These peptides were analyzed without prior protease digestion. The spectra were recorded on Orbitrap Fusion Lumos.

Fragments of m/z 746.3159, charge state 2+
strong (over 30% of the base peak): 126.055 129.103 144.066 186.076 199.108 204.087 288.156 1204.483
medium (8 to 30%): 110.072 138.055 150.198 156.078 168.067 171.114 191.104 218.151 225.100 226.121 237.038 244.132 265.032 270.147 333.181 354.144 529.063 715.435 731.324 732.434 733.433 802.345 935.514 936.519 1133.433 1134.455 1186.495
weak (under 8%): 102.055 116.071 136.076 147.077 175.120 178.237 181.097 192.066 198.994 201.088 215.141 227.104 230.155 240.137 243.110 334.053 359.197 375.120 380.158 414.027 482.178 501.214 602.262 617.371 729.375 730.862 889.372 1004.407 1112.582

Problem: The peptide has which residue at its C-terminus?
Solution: Residue: alanine (A).

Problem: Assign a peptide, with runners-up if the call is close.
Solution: SHEFTEASDEAPTA
Conf.: very strong, 99%

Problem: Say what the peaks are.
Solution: y_3 (288.156) | b_11 (1204.483) | b_10 (1133.433) | imm H (110.072) | b_7 (802.345) | y_2 (191.104) | y_3-H2O (270.147) | b_3 (354.144) | b_2 (225.100) | b_9 (1004.407) | b_4 (501.214) | y_4 (359.197) | imm E (102.055) | b_5 (602.262) | b_8 (889.372)

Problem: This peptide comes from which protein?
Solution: Allergen Cr-PI (LOC103514781, A0A1S4EI64), residues 839 to 852.

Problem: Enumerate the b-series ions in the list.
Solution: b2, b3, b4, b5, b7, b8, b9, b10 and b11.